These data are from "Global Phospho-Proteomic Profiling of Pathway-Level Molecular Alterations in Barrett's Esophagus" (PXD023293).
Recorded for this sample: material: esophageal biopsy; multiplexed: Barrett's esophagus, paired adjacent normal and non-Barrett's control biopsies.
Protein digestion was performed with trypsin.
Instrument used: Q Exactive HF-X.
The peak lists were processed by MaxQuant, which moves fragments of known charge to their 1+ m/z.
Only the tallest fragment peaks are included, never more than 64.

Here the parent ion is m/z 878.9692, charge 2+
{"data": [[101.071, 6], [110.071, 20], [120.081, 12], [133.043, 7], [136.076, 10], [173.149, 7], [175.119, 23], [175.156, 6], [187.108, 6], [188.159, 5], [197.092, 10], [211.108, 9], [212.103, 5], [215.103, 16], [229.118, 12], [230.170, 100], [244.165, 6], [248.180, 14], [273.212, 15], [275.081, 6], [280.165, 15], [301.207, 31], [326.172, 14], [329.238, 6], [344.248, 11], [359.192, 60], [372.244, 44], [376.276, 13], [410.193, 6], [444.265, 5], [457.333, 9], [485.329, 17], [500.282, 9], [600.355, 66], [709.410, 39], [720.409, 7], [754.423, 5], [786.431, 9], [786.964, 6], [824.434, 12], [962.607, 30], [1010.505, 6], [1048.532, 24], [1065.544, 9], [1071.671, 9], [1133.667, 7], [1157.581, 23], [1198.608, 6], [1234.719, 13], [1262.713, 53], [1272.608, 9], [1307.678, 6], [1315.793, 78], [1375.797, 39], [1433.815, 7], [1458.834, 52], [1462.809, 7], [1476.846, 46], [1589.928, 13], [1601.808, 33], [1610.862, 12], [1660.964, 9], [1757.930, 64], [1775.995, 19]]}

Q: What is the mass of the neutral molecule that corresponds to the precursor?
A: 1755.924 Da, the result of (m/z minus 1.00728) times 2.

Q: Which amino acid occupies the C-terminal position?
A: Phenylalanine, i.e. F.

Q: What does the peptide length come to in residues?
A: Peptide length = 11 residues.

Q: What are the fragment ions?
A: 709.41 is y4, 824.43 is y5 +D, 1157.58 is y7 +WF, 1272.61 is y8 +D, 301.21 is b1 +[TMT6plex]-A, 372.24 is b2 +A, 485.33 is b3 +I, 600.36 is b4 +D, 786.43 is b5 +W, 1048.53 is b7 +FD, 1462.81 is b9 +GK[TMT6plex], 273.21 is a1, 344.25 is a2, 457.33 is a3, 120.08 is imm(F), 230.17 is cleaved tag

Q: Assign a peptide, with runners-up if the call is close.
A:
1. [TMT6plex]-AAIDWFDGK[TMT6plex]EF (99%)

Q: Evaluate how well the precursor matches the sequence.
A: Error in ppm: 0.0 (calculated m/z 878.9692).

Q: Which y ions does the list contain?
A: y4, y5, y7 and y8.